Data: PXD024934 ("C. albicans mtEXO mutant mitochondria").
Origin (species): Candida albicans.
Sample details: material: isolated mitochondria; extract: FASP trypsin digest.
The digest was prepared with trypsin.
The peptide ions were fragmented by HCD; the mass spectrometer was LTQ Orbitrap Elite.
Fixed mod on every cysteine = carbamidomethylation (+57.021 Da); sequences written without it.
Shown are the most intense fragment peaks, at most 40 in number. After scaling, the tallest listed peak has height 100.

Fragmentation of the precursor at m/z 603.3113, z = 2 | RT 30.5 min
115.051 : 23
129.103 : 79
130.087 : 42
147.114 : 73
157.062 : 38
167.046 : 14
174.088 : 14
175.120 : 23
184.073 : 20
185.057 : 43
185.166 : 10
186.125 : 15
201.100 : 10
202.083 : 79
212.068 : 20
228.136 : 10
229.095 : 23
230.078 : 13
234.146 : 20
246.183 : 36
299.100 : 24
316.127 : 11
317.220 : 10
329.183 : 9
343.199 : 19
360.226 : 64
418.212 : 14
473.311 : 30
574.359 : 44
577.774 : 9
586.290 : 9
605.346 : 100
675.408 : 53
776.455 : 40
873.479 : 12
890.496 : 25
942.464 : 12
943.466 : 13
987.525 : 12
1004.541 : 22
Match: SNNNTTTINVK 99%
Modified residues: none
Chemical formula: C48H84N16O20
Precursor error: +2.7 ppm
Bond coverage: 9 of 10
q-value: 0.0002
Protein: E3 ubiquitin-protein ligase (RSP5, Q59Y21)
Organism: Candida albicans
Neutral mass: 1204.608 Da
Peak labels: 202.083 b2, 129.103 y1-H2O, 147.114 y1, 360.226 y3, 675.408 y6, 574.359 y5, 185.057 b2-NH3, 130.087 y1-NH3, 776.455 y7, 246.183 y2, 473.311 y4, 890.496 y8, 299.100 b3-NH3, 229.095 int(NN), 1004.541 y9, 184.073 b2-H2O, 343.199 y3-NH3, 174.088 a2, 987.525 y9-NH3, 873.479 y8-NH3, 316.127 b3, 228.136 int(IN), 201.100 int(NN-CO), 329.183 int(TIN)